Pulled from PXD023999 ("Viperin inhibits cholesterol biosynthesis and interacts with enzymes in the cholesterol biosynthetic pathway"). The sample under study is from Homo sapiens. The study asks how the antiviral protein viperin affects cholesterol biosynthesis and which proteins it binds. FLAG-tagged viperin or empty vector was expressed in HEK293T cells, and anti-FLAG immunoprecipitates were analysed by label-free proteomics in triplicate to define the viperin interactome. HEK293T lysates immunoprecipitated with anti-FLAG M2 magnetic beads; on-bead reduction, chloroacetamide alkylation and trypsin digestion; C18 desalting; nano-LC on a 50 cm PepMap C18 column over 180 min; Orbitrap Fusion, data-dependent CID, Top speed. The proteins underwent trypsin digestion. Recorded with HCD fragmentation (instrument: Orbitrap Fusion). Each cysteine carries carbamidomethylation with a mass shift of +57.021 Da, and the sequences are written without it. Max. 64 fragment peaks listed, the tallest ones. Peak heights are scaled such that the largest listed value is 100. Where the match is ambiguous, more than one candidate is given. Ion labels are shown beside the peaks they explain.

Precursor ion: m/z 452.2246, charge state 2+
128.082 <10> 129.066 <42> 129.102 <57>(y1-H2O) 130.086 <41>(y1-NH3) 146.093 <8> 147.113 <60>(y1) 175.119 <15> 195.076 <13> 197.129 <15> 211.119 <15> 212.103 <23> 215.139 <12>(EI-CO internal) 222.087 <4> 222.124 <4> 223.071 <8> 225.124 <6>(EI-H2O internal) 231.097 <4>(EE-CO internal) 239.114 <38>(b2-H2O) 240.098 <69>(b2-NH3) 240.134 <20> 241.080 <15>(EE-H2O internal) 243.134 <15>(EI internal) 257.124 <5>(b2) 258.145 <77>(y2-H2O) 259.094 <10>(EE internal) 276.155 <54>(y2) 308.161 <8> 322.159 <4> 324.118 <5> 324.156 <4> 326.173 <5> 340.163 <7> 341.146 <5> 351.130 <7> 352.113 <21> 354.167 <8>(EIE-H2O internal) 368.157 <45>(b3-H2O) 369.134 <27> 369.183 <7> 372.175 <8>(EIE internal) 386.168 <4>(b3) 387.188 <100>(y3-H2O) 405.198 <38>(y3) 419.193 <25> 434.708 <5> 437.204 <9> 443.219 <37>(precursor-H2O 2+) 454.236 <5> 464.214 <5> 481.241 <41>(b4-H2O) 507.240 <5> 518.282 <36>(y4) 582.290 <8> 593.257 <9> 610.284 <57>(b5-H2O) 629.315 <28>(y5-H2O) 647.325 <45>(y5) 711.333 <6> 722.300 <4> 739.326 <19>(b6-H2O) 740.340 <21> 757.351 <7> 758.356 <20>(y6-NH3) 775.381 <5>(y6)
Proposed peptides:
  QQEIEEK [99%]
Molecular formula: C37H62N10O16 | Calculated monoisotopic mass: 902.4345 Da | Error: +0.1 ppm | Matched intensity: 71% | Cleavages seen: 6 of 6 | Organism: Homo sapiens | Observed mass: 902.435 Da | Stretches of unproven order: none